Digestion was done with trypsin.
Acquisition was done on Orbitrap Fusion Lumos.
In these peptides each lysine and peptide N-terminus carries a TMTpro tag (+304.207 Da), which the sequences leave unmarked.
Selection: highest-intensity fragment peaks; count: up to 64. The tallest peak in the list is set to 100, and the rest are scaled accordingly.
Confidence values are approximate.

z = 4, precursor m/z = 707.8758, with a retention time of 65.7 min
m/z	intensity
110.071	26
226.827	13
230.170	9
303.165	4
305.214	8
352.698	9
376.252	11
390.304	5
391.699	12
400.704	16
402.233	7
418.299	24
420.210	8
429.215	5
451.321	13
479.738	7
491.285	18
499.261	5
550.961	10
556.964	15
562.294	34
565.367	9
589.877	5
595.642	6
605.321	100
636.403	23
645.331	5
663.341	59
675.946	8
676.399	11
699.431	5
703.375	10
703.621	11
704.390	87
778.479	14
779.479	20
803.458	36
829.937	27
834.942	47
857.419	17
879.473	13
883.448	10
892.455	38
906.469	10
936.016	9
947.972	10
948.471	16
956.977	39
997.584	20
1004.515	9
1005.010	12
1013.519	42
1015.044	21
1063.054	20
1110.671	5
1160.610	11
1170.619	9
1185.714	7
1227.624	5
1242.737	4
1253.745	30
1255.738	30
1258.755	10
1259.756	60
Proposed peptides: {"ADNVVLEN[Deamidated]GGRLDVLTGHTATNTR": "very strong, 99%"}
Chemical formula: C112[13C]7H199N35[15N]2O42
Share of listed intensity explained: 68%
Backbone bonds with an ion: 14 of 23
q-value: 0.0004
Order not fixed by the main ion series: D2-N3, G9-D13, A20-R24
Fragment matches:
562.294	y5
663.341	y6
400.704	y7^2
857.419	y8
429.215	y8^2
479.738	y9^2
1170.619	y11
834.942	y16^2
556.964	y16^3
892.455	y17^2
956.977	y18^2
1013.519	y19^2
1063.054	y20^2
376.252	b1
605.321	b3
704.390	b4
803.458	b5
1160.610	b8
829.937	b13^2
879.473	b14^2
936.016	b15^2
1015.044	b17^2
645.331	y6-18
391.699	y7-18^2
420.210	y8-18^2
883.448	y17-18^2
947.972	y18-18^2
948.471	y18-17^2
1004.515	y19-18^2
1005.010	y19-17^2
676.399	a4
703.375	precursor-18^4
703.621	precursor-17^4
110.071	H immonium
305.214	whole tag